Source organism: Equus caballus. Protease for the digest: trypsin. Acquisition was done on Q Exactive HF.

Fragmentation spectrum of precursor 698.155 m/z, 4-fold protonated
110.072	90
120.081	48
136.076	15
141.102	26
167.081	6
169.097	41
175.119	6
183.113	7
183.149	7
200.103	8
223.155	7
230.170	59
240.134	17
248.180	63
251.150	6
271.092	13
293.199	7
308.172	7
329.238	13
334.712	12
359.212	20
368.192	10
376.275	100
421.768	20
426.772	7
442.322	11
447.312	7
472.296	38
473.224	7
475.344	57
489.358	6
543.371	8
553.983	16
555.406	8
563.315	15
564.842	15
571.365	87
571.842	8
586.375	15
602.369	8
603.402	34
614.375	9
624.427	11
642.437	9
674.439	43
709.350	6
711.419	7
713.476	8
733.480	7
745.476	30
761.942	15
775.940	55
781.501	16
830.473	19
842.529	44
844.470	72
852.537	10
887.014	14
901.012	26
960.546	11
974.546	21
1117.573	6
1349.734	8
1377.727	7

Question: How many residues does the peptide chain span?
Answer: It contains 21 residues.

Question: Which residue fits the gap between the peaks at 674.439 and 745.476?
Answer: For a gap of 71.037, the match is alanine (A), with residue mass 71.037.

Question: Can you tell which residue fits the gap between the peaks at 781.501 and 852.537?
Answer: The residue mass of alanine (A) is 71.037, which matches the gap of 71.036.

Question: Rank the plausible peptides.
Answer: (tmt)-ELVPIAAQVDREHLFPAAQVK(tmt), probability 99%

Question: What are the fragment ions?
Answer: 110.072 [Imm-H], 120.081 [Imm-F], 141.102 [internal PA-CO], 169.097 [internal PA], 200.103 [internal AQ], 223.155 [internal HL-CO], 230.170 [whole tag], 240.134 [internal PAA], 251.150 [internal HL], 359.212 [b1], 368.192 [internal PAAQ], 376.275 [y1], 421.768 [y6++], 472.296 [b2], 475.344 [y2], 543.371 [a3], 563.315 [b13+++], 571.365 [b3], 586.375 [y3-NH3], 603.402 [y3], 674.439 [y4], 711.419 [b11++], 745.476 [y5], 775.940 [b12++], 781.501 [b5], 842.529 [y6], 844.470 [b13++], 852.537 [b6], 901.012 [b14++], 974.546 [b15++]

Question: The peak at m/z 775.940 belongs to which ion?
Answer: m/z 775.940 is assigned as b12++, that is, the first 12 residues (ELVPIAAQVDRE), charge 2+.

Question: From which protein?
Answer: Short-chain specific acyl-CoA dehydrogenase, mitochondrial (ACADS, A0A3Q2H021), residues 52 to 72.